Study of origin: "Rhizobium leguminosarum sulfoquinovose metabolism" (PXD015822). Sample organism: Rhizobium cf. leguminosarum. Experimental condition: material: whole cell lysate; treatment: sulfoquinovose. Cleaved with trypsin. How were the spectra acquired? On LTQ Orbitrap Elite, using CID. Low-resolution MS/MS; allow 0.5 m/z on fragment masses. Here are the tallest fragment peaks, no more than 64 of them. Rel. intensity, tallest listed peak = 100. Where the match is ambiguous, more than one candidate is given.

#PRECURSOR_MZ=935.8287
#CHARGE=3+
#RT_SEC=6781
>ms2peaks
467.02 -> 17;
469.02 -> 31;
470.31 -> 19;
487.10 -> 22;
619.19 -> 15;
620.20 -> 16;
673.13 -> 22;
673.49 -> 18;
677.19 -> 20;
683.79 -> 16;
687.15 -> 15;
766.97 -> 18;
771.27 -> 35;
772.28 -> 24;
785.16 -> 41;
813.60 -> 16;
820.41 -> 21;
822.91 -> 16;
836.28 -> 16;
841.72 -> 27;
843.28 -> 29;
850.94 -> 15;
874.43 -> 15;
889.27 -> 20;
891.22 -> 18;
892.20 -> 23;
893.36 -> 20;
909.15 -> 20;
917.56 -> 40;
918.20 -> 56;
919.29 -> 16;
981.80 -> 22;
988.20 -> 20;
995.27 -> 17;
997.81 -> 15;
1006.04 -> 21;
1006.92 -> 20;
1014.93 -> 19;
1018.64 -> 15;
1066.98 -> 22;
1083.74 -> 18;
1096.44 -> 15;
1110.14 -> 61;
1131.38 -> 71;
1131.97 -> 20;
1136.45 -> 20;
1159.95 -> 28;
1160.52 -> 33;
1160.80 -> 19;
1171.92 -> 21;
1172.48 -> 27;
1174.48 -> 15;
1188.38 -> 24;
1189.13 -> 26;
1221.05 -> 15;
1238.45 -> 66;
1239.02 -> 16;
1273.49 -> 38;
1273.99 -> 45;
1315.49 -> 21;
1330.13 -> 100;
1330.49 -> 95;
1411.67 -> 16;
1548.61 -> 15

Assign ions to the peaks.
469.02 -> y5-H2O, 487.10 -> y5, 619.19 -> b7-H2O, 620.20 -> b7-NH3, 673.13 -> y7, 771.27 -> y14++, 836.28 -> b16++, 843.28 -> y9, 917.56 -> b17++, 981.80 -> b18++, 1066.98 -> b20++, 1131.38 -> b21++, 1160.52 -> b22++, 1188.38 -> b23++, 1238.45 -> b24++, 1273.99 -> b25++, 1330.13 -> b26++, 1411.67 -> y13

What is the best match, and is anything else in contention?
GRPVAGVLYAPALEEFYEAVEGGVALK [0.99]

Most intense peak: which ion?
Peak at m/z 1330.13, assigned b26++: the first 26 residues (GRPVAGVLYAPALEEFYEAVEGGVAL), charge 2+.

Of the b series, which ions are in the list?
b16, b17, b18, b20, b21, b22, b23, b24, b25 and b26.